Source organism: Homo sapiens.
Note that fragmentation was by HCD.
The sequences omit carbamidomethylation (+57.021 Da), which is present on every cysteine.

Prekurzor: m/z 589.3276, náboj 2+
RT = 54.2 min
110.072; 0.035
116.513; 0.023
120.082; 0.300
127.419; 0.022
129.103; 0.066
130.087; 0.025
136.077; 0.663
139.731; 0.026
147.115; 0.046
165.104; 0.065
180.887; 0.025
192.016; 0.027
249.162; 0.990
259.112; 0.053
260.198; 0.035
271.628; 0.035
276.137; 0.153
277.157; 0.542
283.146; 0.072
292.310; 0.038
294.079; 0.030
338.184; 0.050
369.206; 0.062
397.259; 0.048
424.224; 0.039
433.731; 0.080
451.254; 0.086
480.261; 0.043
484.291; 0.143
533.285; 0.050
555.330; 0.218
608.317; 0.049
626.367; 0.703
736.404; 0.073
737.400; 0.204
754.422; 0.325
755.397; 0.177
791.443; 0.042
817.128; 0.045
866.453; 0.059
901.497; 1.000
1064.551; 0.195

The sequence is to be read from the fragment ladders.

For precursor m/z 589.3276 and charge 2+: neutral mass 1176.641 Da.

The y series is read from the C-terminus and starts from water plus a proton (19.018):
y1 147.115: +128.097 = K
y2 260.198: +113.083 = L/I
y3 397.259: +137.061 = H
y4 484.291: +87.032 = S
y5 555.330: +71.039 = A
y6 626.367: +71.037 = A
y7 754.422: +128.055 = Q
y8 901.497: +147.075 = F
y9 1064.551: +163.054 = Y
Delta (MH+ - last y): 113.10 = L/I

From a start of one proton (1.007), the b ions read from the N-terminal end:
b2 277.157: +276.150 = a gap that could be L/I + Y
b3 424.224: +147.067 = F

The match is IYFQAASHLK (calculated mass 1176.629 Da). Caveat: nothing in these steps tells L from I.

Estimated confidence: 0.99
Fragment ions: 110.072 imm H | 120.082 imm F | 129.103 y1-18 | 130.087 y1-17 | 136.077 imm Y | 147.115 y1 | 249.162 a2 | 260.198 y2 | 276.137 int. FQ | 277.157 b2 | 338.184 int. SHL | 369.206 y7-17^2+ | 397.259 y3 | 424.224 b3 | 451.254 y8^2+ | 484.291 y4 | 555.330 y5 | 626.367 y6 | 736.404 y7-18 | 737.400 y7-17 | 754.422 y7 | 901.497 y8 | 1064.551 y9